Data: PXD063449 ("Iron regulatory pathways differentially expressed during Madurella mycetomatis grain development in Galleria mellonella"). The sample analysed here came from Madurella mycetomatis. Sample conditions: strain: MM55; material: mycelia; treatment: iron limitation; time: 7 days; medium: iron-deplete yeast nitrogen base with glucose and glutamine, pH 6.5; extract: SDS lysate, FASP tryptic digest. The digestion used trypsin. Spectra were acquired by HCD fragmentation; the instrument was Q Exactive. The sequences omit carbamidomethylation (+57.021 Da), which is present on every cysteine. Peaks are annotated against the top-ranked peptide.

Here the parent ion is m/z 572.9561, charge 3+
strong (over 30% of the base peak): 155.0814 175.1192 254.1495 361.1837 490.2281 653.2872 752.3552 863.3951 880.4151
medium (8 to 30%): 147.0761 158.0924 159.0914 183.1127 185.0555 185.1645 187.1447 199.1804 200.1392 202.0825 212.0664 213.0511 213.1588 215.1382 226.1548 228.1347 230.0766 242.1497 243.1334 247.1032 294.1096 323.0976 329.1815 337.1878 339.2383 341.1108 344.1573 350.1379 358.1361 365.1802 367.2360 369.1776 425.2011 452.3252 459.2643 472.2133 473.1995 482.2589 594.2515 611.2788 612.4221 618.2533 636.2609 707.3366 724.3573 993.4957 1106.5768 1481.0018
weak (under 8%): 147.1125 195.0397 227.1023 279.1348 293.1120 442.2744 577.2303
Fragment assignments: 175.1192 -> y1, 361.1837 -> y3, 490.2281 -> y4, 653.2872 -> y5, 752.3552 -> y6, 880.4151 -> y7, 993.4957 -> y8, 1106.5768 -> y9, 230.0766 -> b2, 358.1361 -> b3, 611.2788 -> b6, 724.3573 -> b7, 158.0924 -> y1-NH3, 344.1573 -> y3-NH3, 472.2133 -> y4-H2O, 473.1995 -> y4-NH3, 636.2609 -> y5-NH3, 863.3951 -> y7-NH3, 212.0664 -> b2-H2O, 213.0511 -> b2-NH3, 341.1108 -> b3-NH3, 594.2515 -> b6-NH3, 707.3366 -> b7-NH3, 202.0825 -> a2, 155.0814 -> internal PG, 185.1645 -> internal VL-CO, 200.1392 -> internal QV-CO, 213.1588 -> internal VL, 228.1347 -> internal QV, 242.1497 -> internal IQ, 254.1495 -> internal PGV, 293.1120 -> internal YE, 367.2360 -> internal PGVL
Shortlist: {"DNQPGVLIQVYEGER": "high, 99%"}
PTMs: none | Formula: C74H117N21O26 | Explained intensity: 73% | Backbone bonds with an ion: 10 of 14 | Protein: Heat shock 70 kDa protein (MMYC01_202034, A0A175WDC7)